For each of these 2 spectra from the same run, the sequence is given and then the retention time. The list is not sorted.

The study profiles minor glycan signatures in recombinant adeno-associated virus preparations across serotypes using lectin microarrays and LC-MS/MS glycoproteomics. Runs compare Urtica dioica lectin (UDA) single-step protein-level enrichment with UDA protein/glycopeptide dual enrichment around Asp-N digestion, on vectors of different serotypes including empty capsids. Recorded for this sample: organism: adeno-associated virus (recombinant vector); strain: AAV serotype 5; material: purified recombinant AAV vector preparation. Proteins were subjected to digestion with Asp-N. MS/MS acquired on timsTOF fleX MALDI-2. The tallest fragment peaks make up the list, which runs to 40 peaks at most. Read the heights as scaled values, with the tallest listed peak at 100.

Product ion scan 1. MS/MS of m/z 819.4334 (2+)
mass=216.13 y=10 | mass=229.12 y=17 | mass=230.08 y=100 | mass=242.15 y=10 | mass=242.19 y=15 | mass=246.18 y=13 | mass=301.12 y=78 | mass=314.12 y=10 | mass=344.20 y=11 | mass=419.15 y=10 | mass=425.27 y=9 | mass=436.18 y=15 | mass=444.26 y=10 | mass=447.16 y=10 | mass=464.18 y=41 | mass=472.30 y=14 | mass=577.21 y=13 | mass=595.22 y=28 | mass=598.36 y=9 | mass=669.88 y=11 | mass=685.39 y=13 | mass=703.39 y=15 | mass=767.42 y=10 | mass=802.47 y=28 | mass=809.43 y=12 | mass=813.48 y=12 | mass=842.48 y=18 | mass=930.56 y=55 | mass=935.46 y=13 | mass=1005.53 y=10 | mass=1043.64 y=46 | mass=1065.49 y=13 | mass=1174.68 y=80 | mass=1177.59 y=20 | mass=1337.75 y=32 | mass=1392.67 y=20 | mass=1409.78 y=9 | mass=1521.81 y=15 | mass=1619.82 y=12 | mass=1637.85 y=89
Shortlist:
1. DNAYMIKVELQSKV | confident, 99%
Interpreted peaks:
216.13 → internal SK
229.12 → internal VE
230.08 → b2
242.15 → internal LQ
242.19 → internal IK
246.18 → y2
301.12 → b3
436.18 → a4
447.16 → b4-NH3
464.18 → b4
472.30 → internal MIKV
577.21 → b5-H2O
595.22 → b5
685.39 → y6-H2O
703.39 → y6
802.47 → y7
930.56 → y8
935.46 → b8
1043.64 → y9
1174.68 → y10
1177.59 → b10
1337.75 → y11
1392.67 → b12
1637.85 → parent
RT: 64.7 min

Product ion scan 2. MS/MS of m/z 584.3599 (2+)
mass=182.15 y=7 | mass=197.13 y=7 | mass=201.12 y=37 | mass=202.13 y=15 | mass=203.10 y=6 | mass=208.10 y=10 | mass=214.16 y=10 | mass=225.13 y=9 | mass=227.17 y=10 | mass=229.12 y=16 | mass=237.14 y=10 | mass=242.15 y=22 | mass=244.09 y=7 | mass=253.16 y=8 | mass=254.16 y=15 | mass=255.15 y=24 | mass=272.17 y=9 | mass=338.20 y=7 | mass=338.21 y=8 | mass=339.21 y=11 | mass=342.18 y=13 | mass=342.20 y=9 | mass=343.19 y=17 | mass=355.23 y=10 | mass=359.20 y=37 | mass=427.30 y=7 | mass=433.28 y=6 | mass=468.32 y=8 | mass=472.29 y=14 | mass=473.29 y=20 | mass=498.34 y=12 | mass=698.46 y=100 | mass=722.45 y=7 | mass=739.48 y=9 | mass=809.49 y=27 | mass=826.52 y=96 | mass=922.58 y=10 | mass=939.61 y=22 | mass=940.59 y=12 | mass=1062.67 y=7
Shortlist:
1. DLLQLLLPRS | confident, 99%
Interpreted peaks:
201.12 → a2
214.16 → internal LQ-CO
227.17 → internal LL
229.12 → b2
242.15 → internal LQ
254.16 → internal PR
342.18 → y3-NH3
342.20 → b3
355.23 → internal LLQ
359.20 → y3
472.29 → y4
698.46 → y6
809.49 → y7-NH3
826.52 → y7
922.58 → y8-NH3
939.61 → y8
1062.67 → b9
RT: 84.9 min